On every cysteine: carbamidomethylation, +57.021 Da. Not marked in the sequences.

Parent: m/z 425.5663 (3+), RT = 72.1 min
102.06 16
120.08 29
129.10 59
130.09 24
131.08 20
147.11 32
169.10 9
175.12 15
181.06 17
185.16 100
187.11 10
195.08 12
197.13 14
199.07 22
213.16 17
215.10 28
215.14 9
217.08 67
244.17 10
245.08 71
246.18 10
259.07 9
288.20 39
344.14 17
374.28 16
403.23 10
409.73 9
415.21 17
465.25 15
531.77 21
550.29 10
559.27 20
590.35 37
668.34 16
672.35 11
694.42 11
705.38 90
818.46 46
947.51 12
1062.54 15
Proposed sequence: IVDEIDSEKVK
P(correct): 99%
Molecular formula: C55H95N13O21
Precursor mass error: +0.4 ppm
Share of listed intensity explained: 73%
Protein's organism: Homo sapiens
Fragment ions: 185.16 (a2) | 705.38 (y6) | 245.08 (internal DE) | 217.08 (internal SE) | 129.10 (y1-H2O) | 818.46 (y7) | 590.35 (y5) | 147.11 (y1) | 215.10 (internal VD) | 130.09 (y1-NH3) | 199.07 (internal SE-H2O) | 531.77 (y9 2+) | 213.16 (b2) | 344.14 (internal VDE) | 102.06 (E immonium) | 374.28 (y3) | 1062.54 (y9) | 465.25 (y8-H2O 2+) | 947.51 (y8) | 246.18 (y2) | 187.11 (internal VD-CO) | 409.73 (y7 2+)

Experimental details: Organism(s): Homo sapiens. The sample: material: ejaculated spermatozoa. Digestion of the proteins employed trypsin. Fragmented by HCD.